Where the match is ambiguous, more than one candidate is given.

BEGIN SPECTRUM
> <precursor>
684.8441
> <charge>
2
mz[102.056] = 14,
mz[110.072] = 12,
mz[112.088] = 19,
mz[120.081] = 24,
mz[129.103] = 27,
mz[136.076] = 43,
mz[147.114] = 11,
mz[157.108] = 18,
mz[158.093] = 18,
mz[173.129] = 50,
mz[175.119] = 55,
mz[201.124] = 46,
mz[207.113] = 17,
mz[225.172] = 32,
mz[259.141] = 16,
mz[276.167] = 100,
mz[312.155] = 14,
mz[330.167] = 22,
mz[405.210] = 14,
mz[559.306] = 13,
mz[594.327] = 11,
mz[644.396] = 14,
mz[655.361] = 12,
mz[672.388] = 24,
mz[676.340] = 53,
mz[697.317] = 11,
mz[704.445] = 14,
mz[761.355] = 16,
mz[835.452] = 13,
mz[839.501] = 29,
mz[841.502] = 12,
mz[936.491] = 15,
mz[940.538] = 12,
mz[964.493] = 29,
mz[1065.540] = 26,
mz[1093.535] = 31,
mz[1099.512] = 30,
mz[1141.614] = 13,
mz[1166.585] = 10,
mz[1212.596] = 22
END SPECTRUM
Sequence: RISAMIYEETR
Match confidence: 90%
Alternative assignments: none close
Modified residues: none | Intensity explained: 70% | Source protein: Histone H4 (hH4-1, P04914) | Residues: 46-56 | Taxon: Neurospora crassa | Residues whose order the peaks leave open: S3-M5
Peak identities:
mz,ion
102.056,E immonium
112.088,R-NH3 immonium
136.076,Y immonium
157.108,y1-H2O
158.093,y1-NH3
173.129,int. IS-CO
175.119,y1
201.124,int. IS
259.141,y2-NH3
276.167,y2
405.210,y3
559.306,b5
644.396,a6
655.361,b6-NH3
672.388,b6
676.340,prec-NH3 2+
697.317,y5
835.452,b7
964.493,b8
1065.540,a9
1093.535,b9
1099.512,y9
1212.596,y10

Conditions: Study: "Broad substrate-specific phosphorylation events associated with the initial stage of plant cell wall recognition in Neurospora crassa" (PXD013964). Biological source: Neurospora crassa. Recorded for this sample: strain: FGSC 2489; genotype: wild type; medium: Vogel's salts, pre-grown on 2% sucrose; treatment: D-xylose; dose: 2 mM; time: 2 minute. Digestion protease: trypsin. What were the spectra measured on? Q Exactive.